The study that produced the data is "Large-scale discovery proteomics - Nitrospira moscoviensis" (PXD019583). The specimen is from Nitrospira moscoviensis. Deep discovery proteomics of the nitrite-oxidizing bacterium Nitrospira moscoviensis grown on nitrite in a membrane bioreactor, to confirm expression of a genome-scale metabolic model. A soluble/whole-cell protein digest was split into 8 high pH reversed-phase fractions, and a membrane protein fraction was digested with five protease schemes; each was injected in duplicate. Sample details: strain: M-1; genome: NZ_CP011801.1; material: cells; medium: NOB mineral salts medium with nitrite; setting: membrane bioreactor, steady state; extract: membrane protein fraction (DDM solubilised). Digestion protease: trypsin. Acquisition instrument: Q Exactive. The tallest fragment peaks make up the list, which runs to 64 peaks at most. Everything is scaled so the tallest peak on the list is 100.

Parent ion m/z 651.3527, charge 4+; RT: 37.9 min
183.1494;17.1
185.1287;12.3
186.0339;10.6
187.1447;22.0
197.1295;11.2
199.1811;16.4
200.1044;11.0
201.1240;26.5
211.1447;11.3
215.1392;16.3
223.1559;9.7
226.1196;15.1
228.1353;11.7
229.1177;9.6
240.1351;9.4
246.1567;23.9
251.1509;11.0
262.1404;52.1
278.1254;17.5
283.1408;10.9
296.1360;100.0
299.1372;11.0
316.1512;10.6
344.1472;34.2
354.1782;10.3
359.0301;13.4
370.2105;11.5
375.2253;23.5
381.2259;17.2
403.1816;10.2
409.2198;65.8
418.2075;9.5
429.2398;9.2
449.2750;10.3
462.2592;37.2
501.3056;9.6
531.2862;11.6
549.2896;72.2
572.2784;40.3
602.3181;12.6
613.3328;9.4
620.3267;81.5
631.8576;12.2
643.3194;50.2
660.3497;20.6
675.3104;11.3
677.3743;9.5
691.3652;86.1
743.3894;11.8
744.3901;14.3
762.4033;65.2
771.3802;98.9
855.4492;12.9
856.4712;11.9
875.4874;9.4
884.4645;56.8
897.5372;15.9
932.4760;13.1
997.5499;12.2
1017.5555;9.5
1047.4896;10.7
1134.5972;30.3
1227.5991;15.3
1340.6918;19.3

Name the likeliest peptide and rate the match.
SAHIYAQIIDDIKGTTLAAASSLDK, probability 0.99

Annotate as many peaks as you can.
b_3 at 296.14; b_7 at 771.38; y_7 at 691.37; y_6 at 620.33; y_5 at 549.29; b_4 at 409.22; y_8 at 762.40; b_8 at 884.46; y_2 at 262.14; b_6 at 643.32; b_5 at 572.28; y_4 at 462.26; internal IDD at 344.15; y_12 at 1134.60; internal SL at 201.12; y_3 at 375.23; internal TL-CO at 187.14; b_12 at 1340.69; b_3-H2O at 278.13; a_4 at 381.23; internal TL at 215.14; b_11 at 1227.60; y_8-H2O at 744.39; b_16-H2O++ at 855.45; y_6-H2O at 602.32; internal LA at 185.13; y_13++ at 631.86; b_9 at 997.55; a_8 at 856.47; b_22+++ at 743.39; y_5-H2O at 531.29; internal TL-H2O at 197.13; internal AQ at 200.10; internal HI at 251.15; internal SLD at 316.15; internal SSLD at 403.18; internal HI-CO at 223.16; internal ID at 229.12; y_9 at 875.49; y_9-H2O++ at 429.24

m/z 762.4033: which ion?
At m/z 762.4033: y_8, corresponding to the last 8 residues (AAASSLDK), charge 1+.

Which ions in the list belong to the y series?
y2, y3, y4, y5, y6, y7, y8, y9, y12 and y13.

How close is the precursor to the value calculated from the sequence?
The error is +6.4 ppm, given a calculated m/z of 651.3485.